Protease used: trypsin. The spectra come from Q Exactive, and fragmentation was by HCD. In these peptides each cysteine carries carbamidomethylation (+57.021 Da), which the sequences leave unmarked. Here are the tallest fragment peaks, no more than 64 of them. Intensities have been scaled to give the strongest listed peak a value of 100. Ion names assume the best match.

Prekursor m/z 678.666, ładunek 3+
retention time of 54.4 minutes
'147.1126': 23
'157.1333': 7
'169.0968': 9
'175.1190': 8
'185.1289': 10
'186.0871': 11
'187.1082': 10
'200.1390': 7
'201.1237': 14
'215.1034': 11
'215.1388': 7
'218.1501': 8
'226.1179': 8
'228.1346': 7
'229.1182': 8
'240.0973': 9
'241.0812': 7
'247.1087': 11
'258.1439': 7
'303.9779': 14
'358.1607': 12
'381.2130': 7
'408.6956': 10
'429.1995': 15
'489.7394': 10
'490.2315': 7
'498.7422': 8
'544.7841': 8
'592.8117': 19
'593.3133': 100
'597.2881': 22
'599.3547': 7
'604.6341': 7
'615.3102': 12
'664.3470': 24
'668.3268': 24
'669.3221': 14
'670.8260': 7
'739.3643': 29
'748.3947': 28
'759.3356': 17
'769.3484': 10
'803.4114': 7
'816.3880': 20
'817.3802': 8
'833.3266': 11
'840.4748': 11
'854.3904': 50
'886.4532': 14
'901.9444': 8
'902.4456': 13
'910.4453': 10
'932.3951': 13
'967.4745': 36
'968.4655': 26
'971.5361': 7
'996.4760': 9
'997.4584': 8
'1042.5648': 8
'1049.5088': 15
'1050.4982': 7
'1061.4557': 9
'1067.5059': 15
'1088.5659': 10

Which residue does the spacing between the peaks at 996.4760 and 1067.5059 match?
They sit 71.0299 apart, and that matches alanine (A) (residue mass 71.0371).

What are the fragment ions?
y1 +K at 147.1126 | y2 +A at 218.1501 | y3 +Y at 381.2130 | y5 +SE at 597.2881 | y6 +A at 668.3268 | y7 +A at 739.3643 | y8 +D at 854.3904 | y9 +L at 967.4745 | y17^2+ at 910.4453 | b2 +VD at 215.1034 | b9 at 996.4760 | b9^2+ at 498.7422 | b10 +A at 1067.5059 | y2-18 at 200.1390 | y2-17 at 201.1237 | y13-17^2+ at 669.3221 | b9-18^2+ at 489.7394 | b9-17^2+ at 490.2315 | b10-18 at 1049.5088 | a2 at 187.1082

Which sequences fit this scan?
VDQSLHTNTALDAASEYAK, 0.99

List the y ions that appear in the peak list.
y1, y2, y3, y5, y6, y7, y8, y9 and y17.

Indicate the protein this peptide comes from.
Neurolysin, mitochondrial (NLN, A2VDQ5), residues 584 to 602.

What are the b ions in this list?
b2, b9 and b10.